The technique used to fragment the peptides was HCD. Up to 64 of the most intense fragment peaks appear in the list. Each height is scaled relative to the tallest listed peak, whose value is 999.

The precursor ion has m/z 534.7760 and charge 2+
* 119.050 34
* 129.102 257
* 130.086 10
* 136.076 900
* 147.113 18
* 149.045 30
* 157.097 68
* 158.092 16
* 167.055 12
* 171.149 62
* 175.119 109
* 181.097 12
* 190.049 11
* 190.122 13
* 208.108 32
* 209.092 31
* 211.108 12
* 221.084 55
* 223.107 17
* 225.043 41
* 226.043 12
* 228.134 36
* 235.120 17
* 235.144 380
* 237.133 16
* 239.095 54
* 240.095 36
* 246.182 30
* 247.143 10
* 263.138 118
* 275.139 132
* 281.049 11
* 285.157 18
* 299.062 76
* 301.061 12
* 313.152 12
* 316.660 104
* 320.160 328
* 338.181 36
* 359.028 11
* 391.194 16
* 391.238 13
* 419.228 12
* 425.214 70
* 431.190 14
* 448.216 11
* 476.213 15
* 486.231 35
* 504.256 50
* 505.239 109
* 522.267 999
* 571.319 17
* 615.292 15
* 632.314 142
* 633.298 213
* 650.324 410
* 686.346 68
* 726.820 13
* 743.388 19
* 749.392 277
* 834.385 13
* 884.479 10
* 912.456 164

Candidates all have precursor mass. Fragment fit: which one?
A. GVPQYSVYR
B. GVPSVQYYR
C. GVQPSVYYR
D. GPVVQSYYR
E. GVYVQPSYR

Option E.

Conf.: 0.99
Ions assigned: 129.102: a2 | 136.076: immonium Y | 157.097: b2 | 158.092: y1-NH3 | 175.119: y1 | 228.134: internal VQ | 235.144: internal VY-CO | 263.138: internal VY | 313.152: internal QPS | 316.660: y5-H2O 2+ | 320.160: b3 | 338.181: y2 | 391.194: internal YVQ | 419.228: b4 | 425.214: y3 | 448.216: y7-NH3 2+ | 476.213: internal QPSY | 504.256: y4-H2O | 505.239: y4-NH3 | 522.267: y4 | 632.314: y5-H2O | 633.298: y5-NH3 | 650.324: y5 | 749.392: y6 | 912.456: y7